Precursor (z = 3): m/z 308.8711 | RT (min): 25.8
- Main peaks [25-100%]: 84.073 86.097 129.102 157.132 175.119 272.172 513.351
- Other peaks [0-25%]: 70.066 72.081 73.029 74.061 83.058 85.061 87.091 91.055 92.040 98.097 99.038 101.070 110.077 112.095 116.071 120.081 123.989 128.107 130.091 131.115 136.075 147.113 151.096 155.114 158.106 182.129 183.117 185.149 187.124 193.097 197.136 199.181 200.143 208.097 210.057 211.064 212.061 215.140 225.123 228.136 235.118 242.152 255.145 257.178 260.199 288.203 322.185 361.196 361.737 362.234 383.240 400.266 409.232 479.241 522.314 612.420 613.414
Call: ALQVLKPR - near certain
Elemental formula: C42H77N13O10
Precursor error: -0.2 ppm
Protein match: Glycerophosphodiester phosphodiesterase 1 (Gde1, Q9JL56)
Protein positions: 55-62
Taxon: Mus musculus
Stretches of unproven order: A1-Q3
Identified fragments: 175.119 (y1+ +R), 272.172 (y2+ +P), 400.266 (y3+ +K), 513.351 (y4+ +L), 257.178 (y4++), 612.420 (y5+ +V), 255.145 (y2-NH3+), 383.240 (y3-NH3+), 157.132 (a2+), 228.136 (internal-QV), 70.066 (imm(P)), 72.081 (imm(V)), 86.097 (imm(L/I)), 101.070 (imm(Q))

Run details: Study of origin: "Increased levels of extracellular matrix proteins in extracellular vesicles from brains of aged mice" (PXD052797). The analysed material came from Mus musculus. Experimental condition: strain: C57BL/6J; material: brain extracellular vesicles. The protein sample was treated with trypsin for digestion. The measurements were made on Q Exactive HF.